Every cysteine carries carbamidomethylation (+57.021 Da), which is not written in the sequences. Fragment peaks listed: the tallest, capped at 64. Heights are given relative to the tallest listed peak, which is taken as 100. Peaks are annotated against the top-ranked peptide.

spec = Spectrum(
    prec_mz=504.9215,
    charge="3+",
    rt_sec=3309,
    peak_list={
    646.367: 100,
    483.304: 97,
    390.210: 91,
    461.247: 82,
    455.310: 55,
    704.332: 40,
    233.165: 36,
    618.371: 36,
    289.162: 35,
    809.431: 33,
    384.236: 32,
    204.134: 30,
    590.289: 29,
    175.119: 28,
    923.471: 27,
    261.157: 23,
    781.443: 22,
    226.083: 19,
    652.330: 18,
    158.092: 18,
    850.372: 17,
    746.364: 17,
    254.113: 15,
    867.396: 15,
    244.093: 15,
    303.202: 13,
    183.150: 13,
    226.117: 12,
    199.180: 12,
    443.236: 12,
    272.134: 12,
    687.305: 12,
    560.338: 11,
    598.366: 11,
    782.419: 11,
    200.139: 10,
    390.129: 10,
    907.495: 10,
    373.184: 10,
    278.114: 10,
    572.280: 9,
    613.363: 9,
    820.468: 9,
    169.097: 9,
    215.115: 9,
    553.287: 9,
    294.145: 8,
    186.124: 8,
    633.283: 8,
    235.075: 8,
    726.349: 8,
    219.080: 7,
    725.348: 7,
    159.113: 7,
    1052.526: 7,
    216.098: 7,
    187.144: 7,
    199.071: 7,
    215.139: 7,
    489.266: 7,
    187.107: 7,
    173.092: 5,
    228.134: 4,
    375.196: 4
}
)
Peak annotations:
  646.367 b5
  483.304 b4
  390.210 y4
  461.247 y5
  455.310 a4
  704.332 y7
  618.371 a5
  289.162 y3
  809.431 b6
  384.236 b3
  590.289 y6
  175.119 y1
  923.471 b7
  226.083 internal NE-H2O
  158.092 y1-NH3
  850.372 y8-NH3
  867.396 y8
  244.093 internal NE
  443.236 y5-H2O
  272.134 y3-NH3
  687.305 y7-NH3
  200.139 internal IN-CO
  373.184 y4-NH3
  278.114 internal YN
  572.280 y6-H2O
  215.115 y2-NH3
  1052.526 b8
  216.098 internal TGG
  173.092 internal AT
  228.134 internal IN
Potential peptides:
* RINVYYNEATGGR: 0.99
Modifications: none
Formula: C65H101N21O21
Monoisotopic mass: 1511.7481 Da
Precursor mass error: -3.6 ppm
Share of listed intensity explained: 69%
Bond coverage: 9 of 12
Specificity: one end was not made by the enzyme
Residues whose order the peaks leave open: R1-N3

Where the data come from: Proteins were cut into peptides with trypsin. Fragmentation was carried out by HCD, with Q Exactive as the instrument.